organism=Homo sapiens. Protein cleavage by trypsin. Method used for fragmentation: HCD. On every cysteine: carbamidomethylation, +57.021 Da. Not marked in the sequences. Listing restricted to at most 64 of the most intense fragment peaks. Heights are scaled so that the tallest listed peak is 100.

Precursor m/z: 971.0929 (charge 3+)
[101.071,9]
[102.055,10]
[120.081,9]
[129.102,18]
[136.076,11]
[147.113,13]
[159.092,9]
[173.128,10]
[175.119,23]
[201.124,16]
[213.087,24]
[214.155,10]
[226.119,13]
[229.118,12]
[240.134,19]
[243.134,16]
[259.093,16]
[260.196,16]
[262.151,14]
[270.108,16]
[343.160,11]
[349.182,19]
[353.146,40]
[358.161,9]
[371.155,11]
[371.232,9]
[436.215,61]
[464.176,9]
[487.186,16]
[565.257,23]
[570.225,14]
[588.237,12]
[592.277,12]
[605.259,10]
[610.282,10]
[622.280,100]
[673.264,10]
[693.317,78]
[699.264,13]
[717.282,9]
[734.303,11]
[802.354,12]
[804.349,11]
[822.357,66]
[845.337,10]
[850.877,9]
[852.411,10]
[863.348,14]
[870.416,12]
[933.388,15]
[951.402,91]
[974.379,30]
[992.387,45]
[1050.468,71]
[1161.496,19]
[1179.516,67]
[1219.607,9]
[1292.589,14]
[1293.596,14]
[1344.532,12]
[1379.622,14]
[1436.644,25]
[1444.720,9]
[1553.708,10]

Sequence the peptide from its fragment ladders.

The precursor has m/z 971.0929 and charge 3+, which gives a neutral mass of 2910.257 Da.

y series, read from the C-terminus, beginning at water plus a proton (19.018):
y1 175.119: +156.101 = R
y2 262.151: +87.032 = S
y3 349.182: +87.031 = S
y4 436.215: +87.033 = S
y5 565.257: +129.042 = E
y6 622.280: +57.023 = G
y7 693.317: +71.037 = A
y8 822.357: +129.040 = E
y9 951.402: +129.045 = E
y10 1050.468: +99.066 = V
y11 1179.516: +129.048 = E
y12 1292.589: +113.073 = L/I
y13 1379.622: +87.033 = S
y14 1436.644: +57.022 = G
MH+ minus the last y ion: 1474.62 = a stretch of undetermined residues

We read the b series from the N-terminus, starting from a proton (1.007):
b? 605.259: +604.252 = a stretch of undetermined residues
b? 734.303: +129.044 = E
b? 863.348: +129.045 = E
b? 992.387: +129.039 = E

Joining the ladders at b 992.387 and y 1436.644: 483.24 = a stretch of undetermined residues

What the steps support is {604.252}EEE{483.24}GSLEVEEAGESSSR; they leave the rest open. Leu and Ile weigh the same, so both are written L.

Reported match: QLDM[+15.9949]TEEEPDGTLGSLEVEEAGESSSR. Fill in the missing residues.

604.252: QLDM[+15.9949]T, 604.253 by calculation
483.24: PDGTL, 483.233 by calculation
The whole peptide comes to 2910.256 Da, against 2910.257 measured.

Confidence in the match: high
Identified fragments: 175.119 y1; 262.151 y2; 349.182 y3; 436.215 y4; 565.257 y5; 622.280 y6; 693.317 y7; 822.357 y8; 951.402 y9; 1050.468 y10; 1179.516 y11; 1292.589 y12; 1379.622 y13; 1436.644 y14; 605.259 b5; 734.303 b6; 863.348 b7; 992.387 b8; 804.349 y8-H2O; 933.388 y9-H2O; 1161.496 y11-H2O; 487.186 b4-NH3; 588.237 b5-NH3; 717.282 b6-NH3; 845.337 b7-H2O; 974.379 b8-H2O; 1344.532 b12-H2O; 101.071 a1; 214.155 a2; 173.128 SL-CO internal; 201.124 SL internal; 213.087 PD internal; 229.118 LD internal; 243.134 LE internal; 259.093 EE internal; 270.108 PDG internal; 358.161 EVE internal; 371.155 PDGT internal; 371.232 LGSL internal; 102.055 immonium E; 1293.596 y12 isotope